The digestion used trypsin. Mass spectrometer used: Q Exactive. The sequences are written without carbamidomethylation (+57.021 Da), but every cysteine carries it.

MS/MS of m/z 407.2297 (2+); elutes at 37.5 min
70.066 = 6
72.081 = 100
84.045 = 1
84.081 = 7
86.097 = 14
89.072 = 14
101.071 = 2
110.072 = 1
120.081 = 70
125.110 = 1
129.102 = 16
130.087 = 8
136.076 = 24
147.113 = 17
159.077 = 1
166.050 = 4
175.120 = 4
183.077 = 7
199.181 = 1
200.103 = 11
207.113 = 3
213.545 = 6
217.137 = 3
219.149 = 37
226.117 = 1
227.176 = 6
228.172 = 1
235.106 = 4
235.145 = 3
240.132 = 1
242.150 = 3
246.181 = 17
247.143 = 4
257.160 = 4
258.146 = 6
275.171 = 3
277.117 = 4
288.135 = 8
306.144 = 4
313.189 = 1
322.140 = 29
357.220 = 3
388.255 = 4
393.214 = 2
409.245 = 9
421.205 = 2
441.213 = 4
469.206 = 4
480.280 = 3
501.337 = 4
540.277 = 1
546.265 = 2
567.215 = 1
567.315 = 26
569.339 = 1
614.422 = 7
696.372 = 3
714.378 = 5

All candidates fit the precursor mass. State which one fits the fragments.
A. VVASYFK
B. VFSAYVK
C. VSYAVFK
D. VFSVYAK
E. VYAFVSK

Candidate B, VFSAYVK. Matches (b and y ions) = 3 for A, 7 for B, 3 for C, 5 for D and 3 for E.

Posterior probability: 99%
Matched peaks: imm. V = 72.081 | imm. K-NH3 = 84.081 | imm. F = 120.081 | y1-H2O = 129.102 | y1-NH3 = 130.087 | imm. Y = 136.076 | y1 = 147.113 | internal-SA = 159.077 | internal-FS-CO = 207.113 | a2 = 219.149 | y2-H2O = 228.172 | internal-FS = 235.106 | y2 = 246.181 | b2 = 247.143 | internal-FSA-H2O = 288.135 | internal-FSA = 306.144 | internal-SAY = 322.140 | y3 = 409.245 | internal-SAYV = 421.205 | internal-FSAY = 469.206 | y4 = 480.280 | y5 = 567.315 | y6-H2O = 696.372 | y6 = 714.378